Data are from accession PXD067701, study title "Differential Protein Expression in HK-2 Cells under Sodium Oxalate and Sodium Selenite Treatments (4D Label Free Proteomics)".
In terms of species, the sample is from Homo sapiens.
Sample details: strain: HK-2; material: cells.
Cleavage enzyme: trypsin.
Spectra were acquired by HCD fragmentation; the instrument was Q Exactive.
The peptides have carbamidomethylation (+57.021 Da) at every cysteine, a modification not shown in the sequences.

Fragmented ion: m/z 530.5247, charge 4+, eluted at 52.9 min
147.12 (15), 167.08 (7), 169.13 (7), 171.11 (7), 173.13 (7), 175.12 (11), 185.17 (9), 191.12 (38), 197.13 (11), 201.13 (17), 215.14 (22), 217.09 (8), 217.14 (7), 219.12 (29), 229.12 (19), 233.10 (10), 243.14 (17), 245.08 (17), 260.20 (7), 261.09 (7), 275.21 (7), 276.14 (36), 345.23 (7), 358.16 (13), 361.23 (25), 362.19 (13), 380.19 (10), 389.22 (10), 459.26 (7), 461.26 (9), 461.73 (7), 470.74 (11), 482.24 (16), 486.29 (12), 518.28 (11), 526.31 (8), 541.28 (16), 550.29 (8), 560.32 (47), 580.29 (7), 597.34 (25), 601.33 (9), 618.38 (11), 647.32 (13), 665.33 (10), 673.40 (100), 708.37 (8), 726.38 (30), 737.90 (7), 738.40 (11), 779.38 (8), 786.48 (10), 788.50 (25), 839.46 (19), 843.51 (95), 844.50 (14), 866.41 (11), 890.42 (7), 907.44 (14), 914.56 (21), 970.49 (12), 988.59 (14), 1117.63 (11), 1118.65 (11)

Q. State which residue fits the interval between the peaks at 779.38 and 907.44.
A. A residue mass of 128.06, that of glutamine (Q), matches the observed gap of 128.06.

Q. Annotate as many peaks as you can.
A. 147.12 = y1, 260.20 = y2, 526.31 = y4, 597.34 = y5, 726.38 = y6, 839.46 = y7, 970.49 = y8, 243.14 = b2, 380.19 = b3, 665.33 = b6, 779.38 = b7, 907.44 = b8, 708.37 = y6-H2O, 541.28 = y9-H2O++, 362.19 = b3-H2O, 461.26 = b4-H2O, 518.28 = b5-H2O, 647.32 = b6-H2O, 890.42 = b8-NH3, 215.14 = a2

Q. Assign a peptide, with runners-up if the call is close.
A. ELHVGENQIEMLEAEHLK 99%

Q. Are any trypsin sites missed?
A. It has none.

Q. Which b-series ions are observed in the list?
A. b2, b3, b6, b7 and b8.

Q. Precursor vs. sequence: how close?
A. Since the calculated m/z is 530.5177, the error works out to +13.3 ppm.